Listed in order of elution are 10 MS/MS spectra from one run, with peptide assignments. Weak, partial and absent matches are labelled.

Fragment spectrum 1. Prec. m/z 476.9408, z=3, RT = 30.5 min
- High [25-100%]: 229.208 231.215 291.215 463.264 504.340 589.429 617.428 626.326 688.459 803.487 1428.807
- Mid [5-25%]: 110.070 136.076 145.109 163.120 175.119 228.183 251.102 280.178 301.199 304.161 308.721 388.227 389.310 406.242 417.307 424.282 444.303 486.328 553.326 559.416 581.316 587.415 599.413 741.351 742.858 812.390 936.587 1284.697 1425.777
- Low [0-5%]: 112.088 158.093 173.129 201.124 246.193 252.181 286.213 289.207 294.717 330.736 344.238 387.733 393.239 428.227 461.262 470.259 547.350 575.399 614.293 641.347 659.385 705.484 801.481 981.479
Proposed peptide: [iTRAQ4plex]-K[iTRAQ4plex]SLADYGDK[iTRAQ4plex], very high
Bonds covered: 8 of 8
Precursor neutral mass: 1427.801 Da
Fragment assignments:
- y1+, 291.215
- y2+, 406.242
- y3+, 463.264
- y4+, 626.326
- y5+, 741.351
- y6+, 812.390
- b1+, 417.307
- b2+, 504.340
- b3+, 617.428
- b4+, 688.459
- b5+, 803.487
- b2-H2O+, 486.328
- b3-H2O+, 599.413
- b5-H2O++, 393.239
- a1+, 389.310
- a3+, 589.429
- parent+, 1428.807
- internal SL-CO, 173.129
- internal SL, 201.124
- imm Y, 136.076
- intact tag, 145.109

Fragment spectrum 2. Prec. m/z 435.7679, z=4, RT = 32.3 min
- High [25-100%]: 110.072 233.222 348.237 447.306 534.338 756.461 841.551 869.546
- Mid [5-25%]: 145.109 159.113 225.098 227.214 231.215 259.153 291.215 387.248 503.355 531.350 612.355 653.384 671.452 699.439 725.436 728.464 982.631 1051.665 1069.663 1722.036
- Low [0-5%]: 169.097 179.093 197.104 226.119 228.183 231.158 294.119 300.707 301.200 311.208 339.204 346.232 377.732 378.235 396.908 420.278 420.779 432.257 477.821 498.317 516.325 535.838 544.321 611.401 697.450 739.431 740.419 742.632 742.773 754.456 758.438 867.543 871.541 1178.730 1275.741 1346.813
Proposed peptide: [iTRAQ4plex]-NK[iTRAQ4plex]PAGIISHSVGK[iTRAQ4plex], very high
Bonds covered: 11 of 12
Precursor neutral mass: 1739.042 Da
Fragment assignments:
- y1+, 291.215
- y2+, 348.237
- y3+, 447.306
- y4+, 534.338
- b1+, 259.153
- b2+, 531.350
- b4+, 699.439
- b5+, 756.461
- b6+, 869.546
- b7+, 982.631
- b8+, 1069.663
- y4-H2O+, 516.325
- y5-H2O+, 653.384
- y6-H2O+, 740.419
- b5-NH3+, 739.431
- b10-H2O+, 1275.741
- a1+, 231.158
- a2+, 503.355
- a5+, 728.464
- a6+, 841.551
- internal PA, 169.097
- internal SH-CO, 197.104
- internal SH, 225.098
- internal PAG, 226.119
- internal PAGI, 339.204
- internal K[iTRAQ4plex]PAG, 498.317
- imm H, 110.072
- intact tag, 145.109

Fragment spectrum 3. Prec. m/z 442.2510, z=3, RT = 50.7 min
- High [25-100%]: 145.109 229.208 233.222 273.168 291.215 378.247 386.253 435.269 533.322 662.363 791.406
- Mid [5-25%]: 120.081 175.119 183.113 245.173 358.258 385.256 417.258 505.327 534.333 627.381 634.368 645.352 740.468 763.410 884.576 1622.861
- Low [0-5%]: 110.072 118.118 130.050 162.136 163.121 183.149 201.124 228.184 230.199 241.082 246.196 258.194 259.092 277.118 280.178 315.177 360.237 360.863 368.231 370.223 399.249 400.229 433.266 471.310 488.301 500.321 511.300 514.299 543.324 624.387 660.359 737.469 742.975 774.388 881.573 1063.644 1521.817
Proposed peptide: [iTRAQ4plex]-QLFEEVGSK[iTRAQ4plex], very high
Bonds covered: 8 of 8
Precursor neutral mass: 1323.731 Da
Fragment assignments:
- y1+, 291.215
- y2+, 378.247
- y3+, 435.269
- y4+, 534.333
- b1+, 273.168
- b2+, 386.253
- b3+, 533.322
- b4+, 662.363
- b5+, 791.406
- y2-H2O+, 360.237
- y3-H2O+, 417.258
- a1+, 245.173
- a2+, 358.258
- a3+, 505.327
- a4+, 634.368
- a5+, 763.410
- internal EE-H2O, 241.082
- internal EE, 259.092
- internal FE, 277.118
- imm F, 120.081
- intact tag, 145.109

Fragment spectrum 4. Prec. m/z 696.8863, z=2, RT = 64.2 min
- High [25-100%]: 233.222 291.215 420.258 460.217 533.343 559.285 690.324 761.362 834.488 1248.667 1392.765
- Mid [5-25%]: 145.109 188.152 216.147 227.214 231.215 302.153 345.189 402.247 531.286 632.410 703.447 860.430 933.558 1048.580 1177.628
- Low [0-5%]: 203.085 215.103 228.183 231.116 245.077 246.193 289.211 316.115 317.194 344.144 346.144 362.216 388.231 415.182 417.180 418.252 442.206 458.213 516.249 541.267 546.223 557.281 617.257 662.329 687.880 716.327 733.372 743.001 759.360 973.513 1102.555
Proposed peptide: [iTRAQ4plex]-AEDVMAVIEK[iTRAQ4plex], very high
Bonds covered: 9 of 9
Precursor neutral mass: 1391.758 Da
Fragment assignments:
- y1+, 291.215
- y2+, 420.258
- y3+, 533.343
- y4+, 632.410
- y5+, 703.447
- y6+, 834.488
- y7+, 933.558
- y8+, 1048.580
- y9+, 1177.628
- b1+, 216.147
- b2+, 345.189
- b3+, 460.217
- b4+, 559.285
- b5+, 690.324
- b6+, 761.362
- b7+, 860.430
- b8+, 973.513
- b9+, 1102.555
- y2-H2O+, 402.247
- b3-H2O+, 442.206
- a1+, 188.152
- a2+, 317.194
- a4+, 531.286
- a5+, 662.329
- a6+, 733.372
- parent-H2O++, 687.880
- parent+, 1392.765
- internal MA, 203.085
- internal DV, 215.103
- internal VM, 231.116
- internal ED, 245.077
- internal VMA, 302.153
- internal EDV, 344.144
- internal DVM, 346.144
- internal DVMA, 417.180
- intact tag, 145.109

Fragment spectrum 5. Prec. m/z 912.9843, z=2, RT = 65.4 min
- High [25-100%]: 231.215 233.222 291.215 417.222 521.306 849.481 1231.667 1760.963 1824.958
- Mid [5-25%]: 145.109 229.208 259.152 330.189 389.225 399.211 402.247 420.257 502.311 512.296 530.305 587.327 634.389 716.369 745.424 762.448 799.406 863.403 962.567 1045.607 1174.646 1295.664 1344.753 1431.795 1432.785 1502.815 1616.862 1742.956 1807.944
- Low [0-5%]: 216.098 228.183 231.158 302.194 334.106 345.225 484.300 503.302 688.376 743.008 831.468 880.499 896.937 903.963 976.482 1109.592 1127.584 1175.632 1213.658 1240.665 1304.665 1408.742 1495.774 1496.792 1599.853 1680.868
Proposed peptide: [iTRAQ4plex]-NASLGEM[Oxidation]ISQLTEK[iTRAQ4plex], very high
Bonds covered: 13 of 13
Precursor neutral mass: 1823.954 Da
Fragment assignments:
- y1+, 291.215
- y2+, 420.257
- y3+, 521.306
- y4+, 634.389
- y5+, 762.448
- y6+, 849.481
- y7+, 962.567
- y8+, 1109.592
- y10+, 1295.664
- y11+, 1408.742
- y12+, 1495.774
- b1+, 259.152
- b2+, 330.189
- b3+, 417.222
- b4+, 530.305
- b5+, 587.327
- b6+, 716.369
- b7+, 863.403
- b8+, 976.482
- b11+, 1304.665
- y2-H2O+, 402.247
- y5-NH3+, 745.424
- y6-H2O+, 831.468
- y8-CH4SO+, 1045.607
- y9-CH4SO+, 1174.646
- y10-CH4SO+, 1231.667
- y11-CH4SO+, 1344.753
- y13-CH4SO+, 1502.815
- b3-H2O+, 399.211
- b4-H2O+, 512.296
- b7-CH4SO+, 799.406
- b10-CH4SO+, 1127.584
- b11-CH4SO+, 1240.665
- a1+, 231.158
- a2+, 302.194
- a3+, 389.225
- a4+, 502.311
- a6+, 688.376
- parent+, 1824.958
- internal SQ, 216.098
- internal GEM[Oxidation], 334.106
- intact tag, 145.109

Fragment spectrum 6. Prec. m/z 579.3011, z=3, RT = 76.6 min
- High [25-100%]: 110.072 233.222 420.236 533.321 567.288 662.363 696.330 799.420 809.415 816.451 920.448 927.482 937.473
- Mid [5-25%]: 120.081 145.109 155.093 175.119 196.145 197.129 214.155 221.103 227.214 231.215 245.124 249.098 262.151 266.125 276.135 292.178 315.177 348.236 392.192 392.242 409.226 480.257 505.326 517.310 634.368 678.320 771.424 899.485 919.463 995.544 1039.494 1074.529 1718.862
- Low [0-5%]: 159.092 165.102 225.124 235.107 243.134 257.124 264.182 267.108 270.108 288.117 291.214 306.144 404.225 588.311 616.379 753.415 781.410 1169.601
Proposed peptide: [iTRAQ4plex]-FQIEHQIESAFSR, very high
Bonds covered: 11 of 12
Precursor neutral mass: 1734.881 Da
Fragment assignments:
- y1+, 175.119
- y2+, 262.151
- y4+, 480.257
- y5+, 567.288
- y6+, 696.330
- y7+, 809.415
- y8+, 937.473
- y9+, 1074.529
- b1+, 292.178
- b2+, 420.236
- b3+, 533.321
- b4+, 662.363
- b5+, 799.420
- b6+, 927.482
- b8+, 1169.601
- y2-NH3+, 245.124
- y3-NH3+, 392.192
- y6-H2O+, 678.320
- y8-H2O+, 919.463
- y8-NH3+, 920.448
- b5-H2O+, 781.410
- a1+, 264.182
- a2+, 392.242
- a3+, 505.326
- a4+, 634.368
- a5+, 771.424
- a6+, 899.485
- internal IE-H2O, 225.124
- internal FS, 235.107
- internal IE, 243.134
- internal EH-H2O, 249.098
- internal HQ, 266.125
- internal EH, 267.108
- internal ESA-H2O, 270.108
- internal ESA, 288.117
- internal SAF, 306.144
- imm H, 110.072
- imm F, 120.081
- intact tag, 145.109

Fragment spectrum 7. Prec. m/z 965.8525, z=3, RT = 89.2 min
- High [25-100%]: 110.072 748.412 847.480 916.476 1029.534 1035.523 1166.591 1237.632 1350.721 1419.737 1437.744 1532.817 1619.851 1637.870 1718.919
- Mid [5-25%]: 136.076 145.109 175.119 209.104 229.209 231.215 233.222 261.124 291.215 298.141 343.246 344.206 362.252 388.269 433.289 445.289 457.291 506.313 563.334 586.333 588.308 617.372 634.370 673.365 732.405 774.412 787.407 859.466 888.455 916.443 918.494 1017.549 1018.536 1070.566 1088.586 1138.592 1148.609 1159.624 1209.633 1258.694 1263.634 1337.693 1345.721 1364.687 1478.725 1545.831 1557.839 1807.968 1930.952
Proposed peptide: [iTRAQ4plex]-AQLESNELHALSISVAATPAEWAAK[iTRAQ4plex], very high
Bonds covered: 20 of 24
Precursor neutral mass: 2894.536 Da
Fragment assignments:
- y1+, 291.215
- y2+, 362.252
- y3+, 433.289
- y5+, 748.412
- y8+, 1017.549
- y9+, 1088.586
- y10+, 1159.624
- y11+, 1258.694
- y12+, 1345.721
- y14+, 1545.831
- b2+, 344.206
- b3+, 457.291
- b4+, 586.333
- b5+, 673.365
- b6+, 787.407
- b7+, 916.443
- b8+, 1029.534
- b9+, 1166.591
- b10+, 1237.632
- b11+, 1350.721
- b12+, 1437.744
- b14+, 1637.870
- b16+, 1807.968
- y9-H2O+, 1070.566
- b12-H2O+, 1419.737
- b13-H2O+, 1532.817
- b14-H2O+, 1619.851
- b15-H2O+, 1718.919
- a9+, 1138.592
- a10+, 1209.633
- internal HA, 209.104
- internal PAE, 298.141
- imm H, 110.072
- intact tag, 145.109
Looks chimeric with: [iTRAQ4plex]-VVYGANVYDGAYNTDIFNSVNGIER [z=3] - y1+ 175.119, b2+ 343.246, b3+ 506.313, b4+ 563.334, y5+ 588.308, b5+ 634.370, y7+ 774.412, b7+ 847.480, y8+ 888.455, y9+ 1035.523, y10+ 1148.609, y11+ 1263.634, y12+ 1364.687, y13+ 1478.725

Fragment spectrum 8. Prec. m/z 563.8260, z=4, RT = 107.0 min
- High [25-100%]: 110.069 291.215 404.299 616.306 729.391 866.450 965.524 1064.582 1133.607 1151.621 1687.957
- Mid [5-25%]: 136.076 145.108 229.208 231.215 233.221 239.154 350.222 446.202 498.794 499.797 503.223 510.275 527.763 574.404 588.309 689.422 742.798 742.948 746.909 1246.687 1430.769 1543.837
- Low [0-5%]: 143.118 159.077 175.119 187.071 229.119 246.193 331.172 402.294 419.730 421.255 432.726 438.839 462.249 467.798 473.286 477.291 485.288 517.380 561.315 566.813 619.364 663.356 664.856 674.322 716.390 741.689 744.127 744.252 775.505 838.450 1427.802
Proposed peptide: [iTRAQ4plex]-ADDGLIHVVSLLDADGLIK[iTRAQ4plex], very high
Bonds covered: 15 of 18
Precursor neutral mass: 2251.275 Da
Fragment assignments:
- y1+, 291.215
- y2+, 404.299
- y3+, 517.380
- y4+, 574.404
- y5+, 689.422
- b2+, 331.172
- b3+, 446.202
- b4+, 503.223
- b5+, 616.306
- b6+, 729.391
- b7+, 866.450
- b8+, 965.524
- b9+, 1064.582
- b10+, 1151.621
- b13++, 746.909
- b10-H2O+, 1133.607
- b11-H2O+, 1246.687
- a5+, 588.309
- a7+, 838.450
- internal DA-CO, 159.077
- internal DA, 187.071
- internal LD, 229.119
- internal GLIH, 421.255
- imm H, 110.069
- intact tag, 145.108

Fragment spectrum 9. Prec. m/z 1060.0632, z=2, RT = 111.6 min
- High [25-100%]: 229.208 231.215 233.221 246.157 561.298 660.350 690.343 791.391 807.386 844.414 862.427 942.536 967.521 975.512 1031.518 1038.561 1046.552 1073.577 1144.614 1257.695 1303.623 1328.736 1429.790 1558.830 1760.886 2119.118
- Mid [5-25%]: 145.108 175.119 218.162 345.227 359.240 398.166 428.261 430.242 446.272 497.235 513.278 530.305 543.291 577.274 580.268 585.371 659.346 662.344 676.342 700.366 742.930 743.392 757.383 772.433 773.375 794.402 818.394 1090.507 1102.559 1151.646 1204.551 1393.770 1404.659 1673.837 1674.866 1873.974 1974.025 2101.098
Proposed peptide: [iTRAQ4plex]-TISDETALAMGLIENLQR, very high
Bonds covered: 14 of 17
Precursor neutral mass: 2118.112 Da
Fragment assignments:
- y1+, 175.119
- y4+, 530.305
- y5+, 659.346
- y6+, 772.433
- y8+, 942.536
- y9+, 1073.577
- y10+, 1144.614
- y11+, 1257.695
- y12+, 1328.736
- y13+, 1429.790
- y14+, 1558.830
- y16+, 1760.886
- y17+, 1873.974
- b1+, 246.157
- b2+, 359.240
- b3+, 446.272
- b4+, 561.298
- b5+, 690.343
- b6+, 791.391
- b7+, 862.427
- b8+, 975.512
- b9+, 1046.552
- y4-NH3+, 513.278
- b3-H2O+, 428.261
- b4-H2O+, 543.291
- b6-H2O+, 773.375
- b7-H2O+, 844.414
- a1+, 218.162
- a5+, 662.344
- parent+, 2119.118
- intact tag, 145.108
Looks chimeric with: [iTRAQ4plex]-GVEMVM[Oxidation]PGENVTITVELIAPIAM[Oxidation]EEGLR [z=3] - y3+ 345.227, b3+ 430.242, b5+ 660.350, b6+ 807.386, y9+ 1031.518, b9+ 1090.507, y10+ 1102.559, b10+ 1204.551, b11+ 1303.623, b12+ 1404.659

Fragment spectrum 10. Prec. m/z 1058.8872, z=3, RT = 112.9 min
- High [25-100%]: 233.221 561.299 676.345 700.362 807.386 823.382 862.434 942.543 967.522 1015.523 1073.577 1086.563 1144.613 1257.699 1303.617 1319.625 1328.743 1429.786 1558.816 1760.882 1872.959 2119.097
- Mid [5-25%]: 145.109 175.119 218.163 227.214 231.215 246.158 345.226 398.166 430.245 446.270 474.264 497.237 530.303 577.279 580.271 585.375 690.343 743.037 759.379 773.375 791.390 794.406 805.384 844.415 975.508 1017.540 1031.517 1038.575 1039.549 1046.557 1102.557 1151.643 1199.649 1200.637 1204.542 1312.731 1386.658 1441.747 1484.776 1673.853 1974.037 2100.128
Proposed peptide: [iTRAQ4plex]-GVEM[Oxidation]VM[Oxidation]PGENVTITVELIAPIAMEEGLR, low; or [iTRAQ4plex]-GVEM[Oxidation]VMPGENVTITVELIAPIAM[Oxidation]EEGLR, very low
Localization is not certain.
Precursor neutral mass: 3173.640 Da
Fragment assignments under the best match:
- y1+, 175.119
- y3+, 345.226
- y4+, 474.264
- y7+, 805.384
- y9+, 1015.523
- y10+, 1086.563
- y11+, 1199.649
- y12+, 1312.731
- b3+, 430.245
- b4+, 577.279
- b5+, 676.345
- b6+, 823.382
- b11+, 1319.625
- b6-CH4SO+, 759.379
- internal PGEN, 398.166
- internal PGENV, 497.237
- intact tag, 145.109

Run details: Sampled organism(s): Neisseria gonorrhoeae. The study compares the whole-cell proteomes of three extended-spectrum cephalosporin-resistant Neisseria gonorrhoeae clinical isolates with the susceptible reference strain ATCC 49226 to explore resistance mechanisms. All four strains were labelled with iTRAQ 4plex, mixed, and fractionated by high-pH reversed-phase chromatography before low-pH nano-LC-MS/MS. Recorded for this sample: material: cells; medium: GC agar; time: 20 h growth; extract: whole-cell lysate, tryptic peptides; itraq channels: reference strain ATCC 49226 (114) and three cephalosporin-resistant clinical isolates (115, 116, 117). Proteins were subjected to digestion with trypsin. Instrument: Q Exactive.